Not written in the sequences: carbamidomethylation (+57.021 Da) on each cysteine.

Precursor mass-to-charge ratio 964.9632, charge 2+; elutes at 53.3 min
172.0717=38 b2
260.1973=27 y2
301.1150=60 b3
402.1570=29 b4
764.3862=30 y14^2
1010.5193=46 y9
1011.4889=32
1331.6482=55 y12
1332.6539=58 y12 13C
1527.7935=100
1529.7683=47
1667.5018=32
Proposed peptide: NGETPVSYAGQYSTDVIK
Est. probability: 90%
Modifications: none; Formula: C84H129N21O31; Mass error: -2.3 ppm; Explained intensity: 62%; Protein: Arylsulfatase (AO090701000355, Q2U8N6); Observed mass: 1927.912 Da

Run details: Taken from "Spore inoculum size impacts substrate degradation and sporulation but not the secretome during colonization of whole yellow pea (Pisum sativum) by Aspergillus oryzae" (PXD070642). The study covers Lathyrus oleraceus and Aspergillus oryzae RIB40. Conditions of this sample: material: aqueous extract of colonized pea; time: 7 days; medium: whole yellow pea (solid-state fermentation). For digestion, trypsin was used. Tandem mass spectra were obtained on Orbitrap Exploris 480.